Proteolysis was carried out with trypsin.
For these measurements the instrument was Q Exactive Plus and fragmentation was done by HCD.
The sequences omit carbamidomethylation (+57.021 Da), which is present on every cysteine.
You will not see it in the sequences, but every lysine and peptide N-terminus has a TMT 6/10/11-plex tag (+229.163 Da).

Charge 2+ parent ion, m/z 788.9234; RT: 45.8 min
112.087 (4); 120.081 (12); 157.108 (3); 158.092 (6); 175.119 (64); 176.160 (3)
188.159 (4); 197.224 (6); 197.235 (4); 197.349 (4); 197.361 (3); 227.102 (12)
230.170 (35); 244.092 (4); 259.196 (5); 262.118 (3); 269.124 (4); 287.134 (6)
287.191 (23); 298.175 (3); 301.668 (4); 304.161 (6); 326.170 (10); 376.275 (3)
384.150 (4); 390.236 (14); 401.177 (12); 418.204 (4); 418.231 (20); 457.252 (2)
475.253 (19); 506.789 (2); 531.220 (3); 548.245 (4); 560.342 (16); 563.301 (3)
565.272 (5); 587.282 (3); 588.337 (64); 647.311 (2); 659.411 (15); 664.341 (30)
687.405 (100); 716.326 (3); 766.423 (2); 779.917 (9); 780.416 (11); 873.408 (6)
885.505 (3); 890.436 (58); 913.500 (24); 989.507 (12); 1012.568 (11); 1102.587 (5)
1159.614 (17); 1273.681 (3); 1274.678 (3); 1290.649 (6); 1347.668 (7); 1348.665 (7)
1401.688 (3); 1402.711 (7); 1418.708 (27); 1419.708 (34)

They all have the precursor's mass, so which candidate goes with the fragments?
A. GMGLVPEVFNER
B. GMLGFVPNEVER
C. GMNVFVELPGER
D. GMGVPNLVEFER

A. Matched b and y ions per candidate: 19 for A, 10 for B, 8 for C and 10 for D.

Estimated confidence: 0.99
Peak labels: 175.119 (y1 +R); 304.161 (y2 +E); 418.204 (y3 +N); 565.272 (y4 +F); 664.341 (y5 +V); 890.436 (y7 +PE); 989.507 (y8 +V); 1102.587 (y9 +L); 1159.614 (y10 +G); 1290.649 (y11 +M); 287.191 (b1 +G); 418.231 (b2 +M); 475.253 (b3 +G); 588.337 (b4 +L); 687.405 (b5 +V); 913.500 (b7 +PE); 1012.568 (b8 +V); 1273.681 (b10 +FN); 1402.711 (b11 +E); 157.108 (y1-H2O); 158.092 (y1-NH3); 287.134 (y2-NH3); 401.177 (y3-NH3); 548.245 (y4-NH3); 647.311 (y5-NH3); 873.408 (y7-NH3); 259.196 (a1); 390.236 (a2); 560.342 (a4); 659.411 (a5); 885.505 (a7); 779.917 (parent-H2O++); 227.102 (PE internal); 244.092 (NE internal); 262.118 (FN internal); 326.170 (VPE internal); 587.282 (PEVFN internal); 716.326 (PEVFNE internal); 112.087 (imm. R-NH3); 120.081 (imm. F); 230.170 (tag ion); 780.416 (parent-H2O++ 13C); 1274.678 (b10 13C)